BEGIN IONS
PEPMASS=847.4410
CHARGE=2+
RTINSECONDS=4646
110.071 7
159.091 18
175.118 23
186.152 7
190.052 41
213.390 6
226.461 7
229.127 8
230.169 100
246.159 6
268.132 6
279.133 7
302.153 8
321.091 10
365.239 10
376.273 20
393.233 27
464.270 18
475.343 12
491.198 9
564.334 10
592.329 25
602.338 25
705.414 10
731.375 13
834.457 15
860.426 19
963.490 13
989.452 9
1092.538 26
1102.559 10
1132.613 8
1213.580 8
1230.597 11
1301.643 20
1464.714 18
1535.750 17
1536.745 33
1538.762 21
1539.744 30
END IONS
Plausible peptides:
* [+229.1629]-YAQLEEEWGLAR (prob. 99%)
PTMs: a TMT 6/10/11-plex tag on the N-terminus
Chemical formula: C74[13C]4H117N18[15N]O23
Mass error: +0.0 ppm
Bonds covered: 9 of 11
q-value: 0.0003
Observed mass: 1692.867 Da
Labelled peaks: 159.091 (imm W), 175.118 (y(1)), 229.127 (y(2)-NH3), 230.169 (cleaved tag), 246.159 (y(2)), 365.239 (a(1)), 393.233 (b(1)), 464.270 (b(2)), 564.334 (a(3)), 592.329 (b(3)), 602.338 (y(5)), 705.414 (b(4)), 731.375 (y(6)), 834.457 (b(5)), 860.426 (y(7)), 963.490 (b(6)), 989.452 (y(8)), 1092.538 (b(7)), 1102.559 (y(9)), 1213.580 (y(10)-NH3), 1230.597 (y(10)), 1301.643 (y(11))

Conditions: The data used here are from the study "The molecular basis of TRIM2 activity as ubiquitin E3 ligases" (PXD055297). Species listed for the study: Homo sapiens and Mus musculus. Recorded for this sample: method: TMT isobaric labelling, high pH reversed-phase fractionation, nanoLC-MS/MS DDA; fraction: fraction 10. Proteolytic enzyme: trypsin. Spectra were acquired by HCD fragmentation.